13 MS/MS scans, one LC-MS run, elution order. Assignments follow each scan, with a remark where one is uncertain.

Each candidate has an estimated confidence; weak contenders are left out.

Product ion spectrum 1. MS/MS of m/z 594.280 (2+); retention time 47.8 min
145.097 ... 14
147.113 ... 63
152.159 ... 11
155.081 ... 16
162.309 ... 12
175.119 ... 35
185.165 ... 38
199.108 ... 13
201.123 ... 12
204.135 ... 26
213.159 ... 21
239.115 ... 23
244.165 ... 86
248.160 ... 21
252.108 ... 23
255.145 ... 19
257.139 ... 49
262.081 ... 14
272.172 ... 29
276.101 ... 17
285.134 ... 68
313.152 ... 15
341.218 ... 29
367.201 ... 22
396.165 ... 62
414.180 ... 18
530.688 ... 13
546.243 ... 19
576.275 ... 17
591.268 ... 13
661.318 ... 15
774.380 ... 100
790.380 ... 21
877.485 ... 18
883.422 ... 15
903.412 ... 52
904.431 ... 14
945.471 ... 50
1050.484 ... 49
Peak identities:
175.12,y1
272.17,y2
774.38,y6
903.41,y7
1050.48,y8
285.13,b2
414.18,b3
255.15,y2-NH3
396.17,b3-H2O
257.14,a2
Candidates:
1. HFEPHMHPR (prob. 99%)
PTMs: none
Cleavage: one end was not made by the enzyme

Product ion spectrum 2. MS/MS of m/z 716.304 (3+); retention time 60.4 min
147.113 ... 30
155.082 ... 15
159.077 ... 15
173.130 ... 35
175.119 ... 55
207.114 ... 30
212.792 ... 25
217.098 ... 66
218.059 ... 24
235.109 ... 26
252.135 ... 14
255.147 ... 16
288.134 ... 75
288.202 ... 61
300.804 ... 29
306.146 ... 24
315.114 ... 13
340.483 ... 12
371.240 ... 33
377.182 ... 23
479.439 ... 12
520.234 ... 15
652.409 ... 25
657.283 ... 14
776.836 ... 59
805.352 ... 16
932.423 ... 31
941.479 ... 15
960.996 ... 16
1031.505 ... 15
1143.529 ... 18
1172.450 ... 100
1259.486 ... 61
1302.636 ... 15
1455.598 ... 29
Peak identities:
175.12,y1
520.23,y4
657.28,y5
1172.45,y9
1259.49,y10
1455.60,y12
776.84,y13^2+
805.35,y14^2+
235.11,b2
306.15,b3
377.18,b4
217.10,b2-H2O
288.13,b3-H2O
207.11,a2
155.08,internal GP
159.08,internal SA
218.06,internal C[Carbamidomethyl]G
252.14,internal GPP
315.11,internal C[Carbamidomethyl]GP
Candidates:
1. FSAAC[Carbamidomethyl]GPPVSPEC[Carbamidomethyl]EHC[Carbamidomethyl]GQR selected as M+1 (prob. 99%)
PTMs: carbamidomethylation on C5, carbamidomethylation on C13 and carbamidomethylation on C16

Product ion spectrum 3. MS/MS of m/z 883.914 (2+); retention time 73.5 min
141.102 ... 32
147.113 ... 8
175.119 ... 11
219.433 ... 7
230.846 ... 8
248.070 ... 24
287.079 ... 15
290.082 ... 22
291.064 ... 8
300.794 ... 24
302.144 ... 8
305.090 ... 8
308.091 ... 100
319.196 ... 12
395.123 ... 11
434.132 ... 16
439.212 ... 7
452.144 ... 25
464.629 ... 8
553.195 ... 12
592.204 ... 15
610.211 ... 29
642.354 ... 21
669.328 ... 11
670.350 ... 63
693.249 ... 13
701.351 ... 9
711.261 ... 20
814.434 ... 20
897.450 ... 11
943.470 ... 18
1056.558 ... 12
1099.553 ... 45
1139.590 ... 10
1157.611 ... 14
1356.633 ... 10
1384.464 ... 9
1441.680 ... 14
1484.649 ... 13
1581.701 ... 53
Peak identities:
308.09,y2
395.12,y3
452.14,y4
553.20,y5
610.21,y6
711.26,y7
701.35,b7
814.43,b8
943.47,b9
1056.56,b10
1157.61,b11
290.08,y2-H2O
434.13,y4-H2O
592.20,y6-H2O
693.25,y7-H2O
1139.59,b11-H2O
248.07,internal SC[Carbamidomethyl]
287.08,internal GSC[Carbamidomethyl]-H2O
305.09,internal GSC[Carbamidomethyl]
Candidates:
1. IKEDGTGIELTGTGSC[Carbamidomethyl]E (prob. 99%)
PTMs: carbamidomethylation on C16
Cleavage: one end was not made by the enzyme

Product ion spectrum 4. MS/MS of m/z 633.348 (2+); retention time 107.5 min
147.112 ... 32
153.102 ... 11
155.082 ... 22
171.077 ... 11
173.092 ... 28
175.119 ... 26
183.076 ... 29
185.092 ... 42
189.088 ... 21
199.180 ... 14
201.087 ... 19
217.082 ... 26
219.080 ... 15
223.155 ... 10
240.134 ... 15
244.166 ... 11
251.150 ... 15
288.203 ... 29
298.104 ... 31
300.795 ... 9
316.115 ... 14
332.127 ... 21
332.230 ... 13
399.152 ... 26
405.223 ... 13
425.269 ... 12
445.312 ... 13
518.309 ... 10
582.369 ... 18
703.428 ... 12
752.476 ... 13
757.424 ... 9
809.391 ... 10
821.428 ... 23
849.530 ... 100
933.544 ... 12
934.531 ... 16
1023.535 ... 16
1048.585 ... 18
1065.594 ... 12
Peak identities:
147.11,y1
332.23,y3
445.31,y4
582.37,y5
752.48,y7
849.53,y8
425.27,y8^2+
1065.59,y10
201.09,b2
316.12,b3
933.54,y9-NH3
1048.59,y10-NH3
183.08,b2-H2O
298.10,b3-H2O
399.15,b4-H2O
173.09,a2
155.08,internal PG
189.09,internal DT-CO
217.08,internal DT
223.16,internal IH-CO
251.15,internal IH
405.22,internal PGIH
518.31,internal PGIHI
Candidates:
1. EADTPGIHIGKK (prob. 99%)
PTMs: none
Cleavage: one end was not made by the enzyme

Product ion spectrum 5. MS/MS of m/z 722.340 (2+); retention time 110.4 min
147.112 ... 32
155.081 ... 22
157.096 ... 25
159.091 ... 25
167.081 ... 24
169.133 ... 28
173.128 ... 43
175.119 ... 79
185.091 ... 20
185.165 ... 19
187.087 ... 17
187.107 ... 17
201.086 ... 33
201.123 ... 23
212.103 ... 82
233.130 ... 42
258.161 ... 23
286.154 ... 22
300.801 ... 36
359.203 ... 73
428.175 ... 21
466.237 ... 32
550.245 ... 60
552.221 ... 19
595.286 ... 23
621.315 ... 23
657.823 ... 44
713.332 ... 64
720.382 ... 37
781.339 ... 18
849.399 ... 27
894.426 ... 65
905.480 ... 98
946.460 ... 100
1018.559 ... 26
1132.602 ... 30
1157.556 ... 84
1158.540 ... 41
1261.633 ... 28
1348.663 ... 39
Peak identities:
175.12,y1
466.24,y4
595.29,y5
781.34,y7
894.43,y8
657.82,y12^2+
201.09,b2
550.25,b5
849.40,b8
713.33,precursor-H2O^2+
Candidates:
1. EALVDLGEEFSGR plus a sodium ion in place of a proton (+21.982 Da), site not determined (prob. 90%)

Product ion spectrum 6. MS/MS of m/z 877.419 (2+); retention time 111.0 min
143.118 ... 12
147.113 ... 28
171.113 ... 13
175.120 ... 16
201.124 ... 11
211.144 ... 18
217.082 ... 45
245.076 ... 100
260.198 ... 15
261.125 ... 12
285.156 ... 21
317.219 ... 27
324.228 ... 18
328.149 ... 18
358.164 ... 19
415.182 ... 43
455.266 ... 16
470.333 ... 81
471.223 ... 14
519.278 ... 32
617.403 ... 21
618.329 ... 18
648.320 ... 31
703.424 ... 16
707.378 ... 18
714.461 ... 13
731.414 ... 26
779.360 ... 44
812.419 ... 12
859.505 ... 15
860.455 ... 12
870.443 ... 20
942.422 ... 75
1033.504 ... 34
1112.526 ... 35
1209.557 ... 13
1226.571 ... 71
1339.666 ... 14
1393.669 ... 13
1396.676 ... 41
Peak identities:
147.11,y1
260.20,y2
317.22,y3
519.28,y5
648.32,y6
779.36,y7
942.42,y8
1112.53,y9
1226.57,y10
1339.67,y11
1396.68,y12
245.08,b2
358.16,b3
415.18,b4
812.42,b7
1209.56,y10-NH3
217.08,a2
171.11,internal LG
285.16,internal NK[Acetyl]
143.12,imm. K(ac)
Candidates:
1. DELGLNK[Acetyl]YMESDGIK (prob. 90%)
PTMs: acetylation on K7

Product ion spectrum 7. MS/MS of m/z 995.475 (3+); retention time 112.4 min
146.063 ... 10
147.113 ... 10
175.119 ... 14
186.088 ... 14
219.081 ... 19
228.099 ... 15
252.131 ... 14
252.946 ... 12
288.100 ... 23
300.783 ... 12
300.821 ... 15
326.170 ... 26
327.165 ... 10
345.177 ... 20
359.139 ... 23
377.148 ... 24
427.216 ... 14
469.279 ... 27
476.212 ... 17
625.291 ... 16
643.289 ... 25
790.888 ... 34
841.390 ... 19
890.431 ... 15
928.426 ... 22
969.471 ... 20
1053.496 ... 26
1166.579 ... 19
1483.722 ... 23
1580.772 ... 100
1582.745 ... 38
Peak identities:
147.11,y1
890.43,y8
1053.50,y9
1166.58,y10
1483.72,y13
1580.77,y14
790.89,y14^2+
219.08,b2
377.15,b4
476.21,b5
288.10,b3-H2O
359.14,b4-H2O
252.13,internal PPG
326.17,internal PDI
345.18,internal SSAV
427.22,internal TPDI
643.29,internal PDITSE
Candidates:
1. MSSAVSPTPDITSEPPGYIYSSDFHAVK selected as M+1 (prob. 90%)
PTMs: none

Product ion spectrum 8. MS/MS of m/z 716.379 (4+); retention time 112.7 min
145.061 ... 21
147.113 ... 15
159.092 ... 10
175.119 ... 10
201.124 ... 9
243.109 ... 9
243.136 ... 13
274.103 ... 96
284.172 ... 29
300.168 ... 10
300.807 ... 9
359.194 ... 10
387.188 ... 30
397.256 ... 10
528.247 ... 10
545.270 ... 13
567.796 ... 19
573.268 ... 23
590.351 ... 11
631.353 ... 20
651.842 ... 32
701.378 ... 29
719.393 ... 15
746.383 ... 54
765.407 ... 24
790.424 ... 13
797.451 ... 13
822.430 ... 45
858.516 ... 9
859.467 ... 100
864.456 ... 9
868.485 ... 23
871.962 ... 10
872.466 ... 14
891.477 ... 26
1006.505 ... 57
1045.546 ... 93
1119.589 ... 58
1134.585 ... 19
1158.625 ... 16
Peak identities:
147.11,y1
590.35,y5
719.39,y6
790.42,y7
891.48,y8
1006.51,y9
1119.59,y10
864.46,y16^2+
797.45,b7
868.49,b8
1134.59,b10
567.80,b10^2+
651.84,b12^2+
701.38,b13^2+
765.41,b14^2+
822.43,b15^2+
871.96,b16^2+
201.12,internal SL
243.11,internal QN
243.14,internal LE
872.47,b16^2+ M+1
Candidates:
1. RLEGELVAHEPAVQNVLDTAESLKDK selected as M+1 (prob. 99%)
PTMs: none

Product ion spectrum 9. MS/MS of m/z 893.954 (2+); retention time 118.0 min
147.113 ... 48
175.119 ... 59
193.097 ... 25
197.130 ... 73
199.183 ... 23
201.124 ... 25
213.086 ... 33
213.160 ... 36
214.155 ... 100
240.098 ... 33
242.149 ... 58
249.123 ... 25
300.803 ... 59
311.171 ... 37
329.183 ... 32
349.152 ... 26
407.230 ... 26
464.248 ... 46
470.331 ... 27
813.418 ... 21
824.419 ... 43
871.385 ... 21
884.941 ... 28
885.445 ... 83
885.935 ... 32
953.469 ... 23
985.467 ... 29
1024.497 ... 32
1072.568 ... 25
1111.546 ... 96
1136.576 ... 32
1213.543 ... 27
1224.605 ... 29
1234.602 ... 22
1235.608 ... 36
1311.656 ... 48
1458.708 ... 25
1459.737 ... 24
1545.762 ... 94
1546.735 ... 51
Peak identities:
147.11,y1
407.23,y3
464.25,y4
953.47,y8
1024.50,y9
1111.55,y10
1224.61,y11
1311.66,y12
1458.71,y13
1545.76,y14
242.15,b2
329.18,b3
985.47,b9
311.17,b3-H2O
1459.74,b14-H2O
214.16,a2
884.94,precursor-H2O^2+
885.45,precursor-NH3^2+
201.12,internal LS
Candidates:
1. QLSFSLSAEPIQGPYK plus a sodium ion in place of a proton (+21.982 Da), site not determined (prob. 90%)

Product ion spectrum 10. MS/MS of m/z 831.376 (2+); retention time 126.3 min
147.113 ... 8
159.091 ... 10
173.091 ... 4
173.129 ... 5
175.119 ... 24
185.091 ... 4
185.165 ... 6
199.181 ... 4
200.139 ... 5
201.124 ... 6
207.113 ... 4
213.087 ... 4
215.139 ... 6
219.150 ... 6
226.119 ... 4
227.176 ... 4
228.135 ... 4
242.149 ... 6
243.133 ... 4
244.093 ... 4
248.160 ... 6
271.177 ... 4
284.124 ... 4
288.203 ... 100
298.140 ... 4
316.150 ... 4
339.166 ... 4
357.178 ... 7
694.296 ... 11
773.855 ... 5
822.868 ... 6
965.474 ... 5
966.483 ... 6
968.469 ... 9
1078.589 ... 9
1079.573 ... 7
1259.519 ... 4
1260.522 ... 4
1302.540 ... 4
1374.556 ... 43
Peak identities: nothing assigned
Candidates: unknown

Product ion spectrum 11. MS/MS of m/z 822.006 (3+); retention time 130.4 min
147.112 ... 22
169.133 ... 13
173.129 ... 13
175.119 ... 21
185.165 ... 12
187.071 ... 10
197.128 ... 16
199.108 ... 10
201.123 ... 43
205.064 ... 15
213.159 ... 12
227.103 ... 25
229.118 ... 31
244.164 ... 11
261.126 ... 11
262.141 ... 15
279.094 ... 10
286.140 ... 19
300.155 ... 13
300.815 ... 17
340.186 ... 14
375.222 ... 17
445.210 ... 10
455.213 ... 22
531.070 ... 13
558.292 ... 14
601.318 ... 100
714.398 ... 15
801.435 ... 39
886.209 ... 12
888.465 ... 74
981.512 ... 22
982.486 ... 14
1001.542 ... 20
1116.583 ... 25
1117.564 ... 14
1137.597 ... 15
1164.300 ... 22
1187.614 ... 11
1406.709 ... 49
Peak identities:
147.11,y1
262.14,y2
375.22,y3
601.32,y5
714.40,y6
801.44,y7
888.47,y8
1001.54,y9
1116.58,y10
1187.61,y11
205.06,b2
531.07,b5
886.21,b8
1164.30,b10
173.13,internal LS-CO
187.07,internal AD
199.11,internal PE-CO
201.12,internal LS
227.10,internal PE
229.12,internal DL
300.16,internal DLA
340.19,internal LPE
455.21,internal PEID
Candidates:
1. GM[Oxidation]SADPEEYDLADLSSLPEIDK and an iron(III) ion in place of three protons (+52.911 Da), position not fixed by the fragments (prob. 90%)

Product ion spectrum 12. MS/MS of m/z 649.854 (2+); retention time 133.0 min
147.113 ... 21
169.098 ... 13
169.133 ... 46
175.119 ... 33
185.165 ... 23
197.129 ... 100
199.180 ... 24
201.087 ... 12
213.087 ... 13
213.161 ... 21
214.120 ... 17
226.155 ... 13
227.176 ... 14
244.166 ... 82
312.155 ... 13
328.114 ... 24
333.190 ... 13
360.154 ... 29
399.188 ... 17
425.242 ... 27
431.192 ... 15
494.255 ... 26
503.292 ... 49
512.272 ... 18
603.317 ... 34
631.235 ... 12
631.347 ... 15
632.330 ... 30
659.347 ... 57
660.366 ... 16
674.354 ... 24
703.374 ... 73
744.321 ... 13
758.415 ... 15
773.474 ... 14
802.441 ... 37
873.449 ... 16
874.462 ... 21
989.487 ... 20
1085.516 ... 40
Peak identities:
147.11,y1
244.17,y2
603.32,y5
674.35,y6
874.46,y8
989.49,y9
197.13,b2
425.24,b4
512.27,b5
226.16,y2-H2O
494.26,b5-H2O
169.13,a2
360.15,internal PFD
431.19,internal APFD
Candidates:
1. [Delta:H(2)C(2)]-LGLDSLAPFDPK (prob. 90%)
PTMs: an acetaldehyde adduct on the N-terminus

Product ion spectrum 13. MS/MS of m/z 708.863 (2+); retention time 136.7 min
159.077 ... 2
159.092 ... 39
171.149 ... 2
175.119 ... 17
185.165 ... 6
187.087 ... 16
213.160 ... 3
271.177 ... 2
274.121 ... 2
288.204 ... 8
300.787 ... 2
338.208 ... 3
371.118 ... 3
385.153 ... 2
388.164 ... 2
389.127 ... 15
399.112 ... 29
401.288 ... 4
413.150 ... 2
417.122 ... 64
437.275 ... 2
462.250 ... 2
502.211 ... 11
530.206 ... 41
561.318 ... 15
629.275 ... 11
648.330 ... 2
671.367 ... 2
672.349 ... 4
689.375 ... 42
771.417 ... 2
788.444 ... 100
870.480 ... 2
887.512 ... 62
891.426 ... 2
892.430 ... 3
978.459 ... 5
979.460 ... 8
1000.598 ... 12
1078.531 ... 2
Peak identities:
175.12,y1
288.20,y2
401.29,y3
561.32,y4
689.38,y5
788.44,y6
887.51,y7
1000.60,y8
417.12,b3
530.21,b4
629.28,b5
271.18,y2-NH3
672.35,y5-NH3
771.42,y6-NH3
870.48,y7-NH3
399.11,b3-H2O
389.13,a3
502.21,a4
185.17,internal LV-CO
213.16,internal LV
274.12,internal SW
388.16,internal VQC[Carbamidomethyl]
159.09,imm. W
Candidates:
1. C[Pyro-carbamidomethyl]SWLVVQC[Carbamidomethyl]LLR (prob. 70%)
2. another sequence or form (prob. 30%)

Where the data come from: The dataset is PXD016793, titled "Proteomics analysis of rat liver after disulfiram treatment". The material is from Rattus norvegicus. Conditions of this sample: strain: Sprague-Dawley; material: liver; treatment: disulfiram; dose: 100 mg/kg body weight; medium: standard diet; time: 12 weeks. The protease used was trypsin. The fragmentation method was HCD, and the measurements were made on Q Exactive.